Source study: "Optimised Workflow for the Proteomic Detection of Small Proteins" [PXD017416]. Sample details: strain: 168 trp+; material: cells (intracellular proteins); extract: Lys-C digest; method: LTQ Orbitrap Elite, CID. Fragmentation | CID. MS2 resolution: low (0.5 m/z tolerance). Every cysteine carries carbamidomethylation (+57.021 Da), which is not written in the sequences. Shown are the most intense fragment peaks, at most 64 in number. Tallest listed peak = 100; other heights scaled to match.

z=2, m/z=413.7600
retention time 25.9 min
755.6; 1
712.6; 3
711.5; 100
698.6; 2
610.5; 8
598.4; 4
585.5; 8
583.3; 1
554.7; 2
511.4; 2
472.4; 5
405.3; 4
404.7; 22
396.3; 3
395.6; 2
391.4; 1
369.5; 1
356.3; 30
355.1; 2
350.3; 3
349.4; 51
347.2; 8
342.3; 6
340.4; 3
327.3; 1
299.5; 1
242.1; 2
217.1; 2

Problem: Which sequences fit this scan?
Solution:
* AGLIRVTP	almost certain, 99%

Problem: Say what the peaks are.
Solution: 217.1 is y2+; 242.1 is b3+; 356.3 is b7++; 404.7 is precursor-H2O++; 472.4 is y4+; 511.4 is b5+; 585.5 is y5+; 610.5 is b6+; 711.5 is b7+; 712.6 is b7+ isotope

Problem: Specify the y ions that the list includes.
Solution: y2, y4 and y5.

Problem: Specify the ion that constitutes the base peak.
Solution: For m/z 711.5, the assignment is b7+: the first 7 residues (AGLIRVT), charge 1+.